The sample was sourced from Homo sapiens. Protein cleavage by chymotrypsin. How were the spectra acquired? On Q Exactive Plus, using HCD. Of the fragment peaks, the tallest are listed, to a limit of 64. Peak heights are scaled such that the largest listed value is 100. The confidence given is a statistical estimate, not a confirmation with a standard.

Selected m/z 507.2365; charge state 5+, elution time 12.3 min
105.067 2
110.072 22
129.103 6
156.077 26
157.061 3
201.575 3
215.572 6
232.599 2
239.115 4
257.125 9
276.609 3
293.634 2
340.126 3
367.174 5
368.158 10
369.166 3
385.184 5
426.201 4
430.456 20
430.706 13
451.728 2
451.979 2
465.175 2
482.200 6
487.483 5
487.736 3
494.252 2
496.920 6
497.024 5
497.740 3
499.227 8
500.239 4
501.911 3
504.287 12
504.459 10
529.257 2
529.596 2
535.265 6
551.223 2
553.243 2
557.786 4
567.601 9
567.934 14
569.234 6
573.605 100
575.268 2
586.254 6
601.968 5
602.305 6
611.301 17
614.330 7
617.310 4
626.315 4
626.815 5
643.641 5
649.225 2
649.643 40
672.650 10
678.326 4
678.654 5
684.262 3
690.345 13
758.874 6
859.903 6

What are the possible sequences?
SQLRESREQHQHSDLDSNQTH
Certainty: almost certain

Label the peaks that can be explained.
imm H at 110.072, y1 at 156.077, y2-18 at 239.115, y2 at 257.125, y5^2 at 293.634, HSD internal at 340.126, y3-18 at 367.174, y3-17 at 368.158, y3 at 385.184, y4-17 at 482.200, y4 at 499.227, b13^3 at 535.265, b9^2 at 557.786, y5-17 at 569.234, b14^3 at 573.605, y5 at 586.254, b15^3 at 611.301, b5 at 614.330, b10-18^2 at 617.310, b10^2 at 626.315, b10^2 iso1 at 626.815, b16^3 at 649.643, b17^3 at 678.654, y6-17 at 684.262, b11^2 at 690.345, b12^2 at 758.874, b14^2 at 859.903

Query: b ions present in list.
b5, b9, b10, b11, b12, b13, b14, b15, b16 and b17.